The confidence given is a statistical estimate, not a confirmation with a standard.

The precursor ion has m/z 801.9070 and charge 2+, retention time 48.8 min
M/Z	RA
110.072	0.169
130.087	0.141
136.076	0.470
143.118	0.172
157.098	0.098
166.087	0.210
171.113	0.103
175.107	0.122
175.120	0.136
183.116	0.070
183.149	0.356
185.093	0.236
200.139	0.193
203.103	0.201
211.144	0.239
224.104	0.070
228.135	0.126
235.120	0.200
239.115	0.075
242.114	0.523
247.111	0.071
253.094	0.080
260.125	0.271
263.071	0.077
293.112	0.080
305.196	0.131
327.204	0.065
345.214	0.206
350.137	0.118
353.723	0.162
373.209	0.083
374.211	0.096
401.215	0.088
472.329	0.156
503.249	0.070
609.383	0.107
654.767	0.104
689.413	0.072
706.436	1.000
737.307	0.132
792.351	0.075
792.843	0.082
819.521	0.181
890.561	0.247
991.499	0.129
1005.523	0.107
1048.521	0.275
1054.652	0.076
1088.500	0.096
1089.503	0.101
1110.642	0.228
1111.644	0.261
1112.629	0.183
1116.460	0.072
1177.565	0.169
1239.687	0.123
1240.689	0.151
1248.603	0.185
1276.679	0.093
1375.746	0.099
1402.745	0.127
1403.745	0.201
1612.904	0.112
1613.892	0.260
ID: GSPLAEGPQAFFPER [strong]
Monoisotopic mass: 1601.7838 Da | Error: +9.8 ppm | Share of listed intensity explained: 15% | Backbone bonds with an ion: 7 of 14 | Protein: Protein phosphatase 1 regulatory subunit 13 like (PPP1R13L, F6RNH4) | Position in protein: 274-288 | Organism: Bos taurus | Precursor neutral mass: 1601.799 Da | Order not fixed by the main ion series: G1-P3, P8-F12, P13-E14
What each peak is:
- 175.120: y1
- 401.215: y3
- 991.499: y8
- 1048.521: y9
- 1177.565: y10
- 1248.603: y11
- 242.114: b3
- 224.104: b3-H2O
Probably co-isolated: TTGIVM[+15.9949]DSGDGVTHTVPIYEGYALPHAILR, charge 4, m/z 800.66; its peaks: b2 203.103, b3 260.125, b4 373.209, y5 609.383, y6 706.436, y7 819.521, y8 890.561, y10 1110.642, y11 1239.687, y12 1402.745

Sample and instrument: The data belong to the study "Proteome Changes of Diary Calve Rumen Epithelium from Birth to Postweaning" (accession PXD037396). Source species: Bos taurus. Experimental condition: strain: Holstein; material: rumen epithelium. Digestion protease: trypsin. These are HCD spectra acquired on Q Exactive HF.